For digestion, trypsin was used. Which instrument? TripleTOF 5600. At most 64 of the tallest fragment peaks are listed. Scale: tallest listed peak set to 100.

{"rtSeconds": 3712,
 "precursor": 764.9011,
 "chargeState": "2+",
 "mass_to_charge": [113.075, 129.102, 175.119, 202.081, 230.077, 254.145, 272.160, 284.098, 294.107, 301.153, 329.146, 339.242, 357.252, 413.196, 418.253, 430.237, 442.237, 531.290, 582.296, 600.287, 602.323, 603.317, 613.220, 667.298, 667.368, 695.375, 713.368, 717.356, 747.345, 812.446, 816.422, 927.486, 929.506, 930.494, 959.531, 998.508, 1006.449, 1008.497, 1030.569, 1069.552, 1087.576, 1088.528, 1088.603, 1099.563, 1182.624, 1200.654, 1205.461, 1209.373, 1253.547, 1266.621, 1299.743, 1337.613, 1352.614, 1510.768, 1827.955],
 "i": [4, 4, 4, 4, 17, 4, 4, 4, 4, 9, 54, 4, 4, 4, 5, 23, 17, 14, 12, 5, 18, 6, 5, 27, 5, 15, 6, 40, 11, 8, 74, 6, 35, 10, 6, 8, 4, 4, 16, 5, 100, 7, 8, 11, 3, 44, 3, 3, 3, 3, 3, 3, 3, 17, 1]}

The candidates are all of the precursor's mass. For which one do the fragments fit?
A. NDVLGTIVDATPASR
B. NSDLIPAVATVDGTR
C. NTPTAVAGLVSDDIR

The answer is A, NDVLGTIVDATPASR. Count of matched b and y ions: 19 for A, 2 for B and 1 for C.

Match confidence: almost certain, 99%
Fragment ions:
175.119: y1+
202.081: a2+
230.077: b2+
272.160: LGT internal
301.153: a3+
329.146: b3+
430.237: y4+
442.237: b4+
531.290: y5+
582.296: b6-H2O+
600.287: b6+
602.323: y6+
695.375: b7-H2O+
717.356: y7+
812.446: b8+
816.422: y8+
927.486: b9+
929.506: y9+
998.508: b10+
1030.569: y10+
1069.552: y11-H2O+
1087.576: y11+
1099.563: b11+
1200.654: y12+
1299.743: y13+